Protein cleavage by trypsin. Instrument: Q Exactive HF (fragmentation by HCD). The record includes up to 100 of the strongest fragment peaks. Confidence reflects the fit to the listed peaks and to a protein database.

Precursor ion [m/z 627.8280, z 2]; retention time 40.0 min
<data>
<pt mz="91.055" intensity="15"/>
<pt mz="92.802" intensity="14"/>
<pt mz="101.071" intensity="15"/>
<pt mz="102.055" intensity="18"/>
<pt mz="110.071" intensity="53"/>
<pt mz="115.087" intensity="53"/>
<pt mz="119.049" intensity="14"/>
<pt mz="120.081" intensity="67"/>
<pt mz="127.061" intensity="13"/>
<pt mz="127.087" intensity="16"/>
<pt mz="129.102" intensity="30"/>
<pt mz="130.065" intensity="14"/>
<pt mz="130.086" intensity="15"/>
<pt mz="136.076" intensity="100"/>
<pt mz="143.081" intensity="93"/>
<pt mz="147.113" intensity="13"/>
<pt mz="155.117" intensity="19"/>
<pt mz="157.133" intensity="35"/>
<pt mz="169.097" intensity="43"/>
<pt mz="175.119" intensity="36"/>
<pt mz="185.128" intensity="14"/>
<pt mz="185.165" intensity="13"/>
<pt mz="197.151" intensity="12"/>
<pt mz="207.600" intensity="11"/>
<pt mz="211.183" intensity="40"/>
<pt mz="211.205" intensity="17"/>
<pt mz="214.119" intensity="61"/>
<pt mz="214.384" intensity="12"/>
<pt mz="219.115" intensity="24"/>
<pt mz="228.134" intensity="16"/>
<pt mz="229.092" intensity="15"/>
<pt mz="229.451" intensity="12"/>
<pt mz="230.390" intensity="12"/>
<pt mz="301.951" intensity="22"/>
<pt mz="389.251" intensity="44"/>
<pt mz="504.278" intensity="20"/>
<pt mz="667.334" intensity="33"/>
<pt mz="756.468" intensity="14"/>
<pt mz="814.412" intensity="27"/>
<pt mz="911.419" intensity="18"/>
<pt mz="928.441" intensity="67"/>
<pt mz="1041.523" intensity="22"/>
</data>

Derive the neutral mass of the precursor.
Neutral mass: 1253.641 Da; formula: (m/z − 1.00728) × 2.

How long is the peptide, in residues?
Residue count: 11.

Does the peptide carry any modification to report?
None to report.

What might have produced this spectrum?
AAALNFYDTLR (99%)

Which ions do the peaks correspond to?
115.087 a(2); 120.081 imm. F; 136.076 imm. Y; 143.081 b(2); 157.133 internal AL-CO; 175.119 y(1); 185.128 internal AL; 214.119 b(3); 228.134 internal LN; 389.251 y(3); 504.278 y(4); 667.334 y(5); 814.412 y(6); 911.419 y(7)-NH3

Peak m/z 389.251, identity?
The ion y(3) gives the peak at m/z 389.251; it corresponds to the last 3 residues (TLR), charge 1+.

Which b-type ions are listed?
b2 and b3.

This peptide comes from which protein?
Uncharacterized protein (LOC123430214, A0A8I7B647, Hordeum vulgare), residues 224 to 234 (shared; other genes: 1).

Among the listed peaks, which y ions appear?
y1, y3, y4, y5 and y6.